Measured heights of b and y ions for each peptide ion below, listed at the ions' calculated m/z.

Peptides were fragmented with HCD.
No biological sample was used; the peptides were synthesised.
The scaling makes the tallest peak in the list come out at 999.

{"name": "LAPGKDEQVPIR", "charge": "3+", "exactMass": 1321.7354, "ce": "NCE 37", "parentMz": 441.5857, "mzs": [175.119, 185.128, 193.132, 288.203, 385.256, 467.298, 484.324, 492.777, 521.288, 569.814, 612.383, 741.425, 839.426, 856.452, 984.547, 1041.569], "intensities": [280, 170, 100, 70, 999, 20, 170, 60, 70, 100, 130, 210, 30, 330, 40, 150], "ann": ["y1", "b2", "y3^2", "y2", "y3", "b5", "y4", "y8^2", "y9^2", "y10^2", "y5", "y6", "b8", "y7", "y8", "y9"]}

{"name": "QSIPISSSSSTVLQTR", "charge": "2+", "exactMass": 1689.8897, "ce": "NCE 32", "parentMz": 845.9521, "mzs": [175.119, 216.098, 276.167, 329.182, 517.309, 681.865, 717.425, 804.457, 891.489, 978.521, 1065.553, 1152.585, 1265.670, 1362.722], "intensities": [80, 150, 20, 190, 70, 160, 20, 40, 100, 170, 180, 460, 100, 999], "ann": ["y1", "b2", "y2", "b3", "y4", "y13^2", "y6", "y7", "y8", "y9", "y10", "y11", "y12", "y13"]}

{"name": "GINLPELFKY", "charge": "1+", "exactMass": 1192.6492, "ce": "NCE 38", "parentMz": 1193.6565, "mzs": [171.113, 285.156, 310.176, 398.240, 457.245, 495.293, 570.329, 624.335, 737.419, 796.424, 884.488], "intensities": [420, 999, 210, 120, 80, 40, 50, 60, 40, 110, 20], "ann": ["b2", "b3", "y2", "b4", "y3", "b5", "y4", "b6", "b7", "y6", "b8"]}